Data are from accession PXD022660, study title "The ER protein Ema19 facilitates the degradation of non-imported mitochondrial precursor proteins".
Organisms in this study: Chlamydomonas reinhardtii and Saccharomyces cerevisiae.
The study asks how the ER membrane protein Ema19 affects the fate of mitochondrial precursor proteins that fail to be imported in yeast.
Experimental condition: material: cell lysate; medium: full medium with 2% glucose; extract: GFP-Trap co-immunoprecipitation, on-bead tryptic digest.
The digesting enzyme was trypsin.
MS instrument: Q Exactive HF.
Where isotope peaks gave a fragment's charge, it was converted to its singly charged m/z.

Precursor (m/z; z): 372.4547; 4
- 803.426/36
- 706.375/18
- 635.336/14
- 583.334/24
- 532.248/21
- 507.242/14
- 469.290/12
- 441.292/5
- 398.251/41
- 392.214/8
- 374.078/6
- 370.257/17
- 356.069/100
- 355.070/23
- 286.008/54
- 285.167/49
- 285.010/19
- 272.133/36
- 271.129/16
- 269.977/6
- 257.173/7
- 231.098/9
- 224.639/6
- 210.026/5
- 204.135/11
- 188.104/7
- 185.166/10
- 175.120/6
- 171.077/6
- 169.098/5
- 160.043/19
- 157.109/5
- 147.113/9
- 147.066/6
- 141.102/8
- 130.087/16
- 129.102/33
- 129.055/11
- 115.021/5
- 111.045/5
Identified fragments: y1 +K 147.113, y2 +G 204.135, y4 +ST 392.214, y5 +D 507.242, y6 +K 635.336, y7 +A 706.375, y8 +P 803.426, b2 +RQ 285.167, b3 +L 398.251, b4 +A 469.290, b5 +N 583.334, y1-H2O 129.102, y1-NH3 130.087, a2 257.173, a3 370.257, a4 441.292
Match: RQLANTPAKDSTGK
Probability: 0.99
Other candidates: none found
Modified residues: none
Chemical formula: C61H107N21O22
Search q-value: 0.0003
Protein's organism: Saccharomyces cerevisiae
Measured neutral mass: 1485.790 Da
Order not fixed by the main ion series: R1-Q2, S11-T12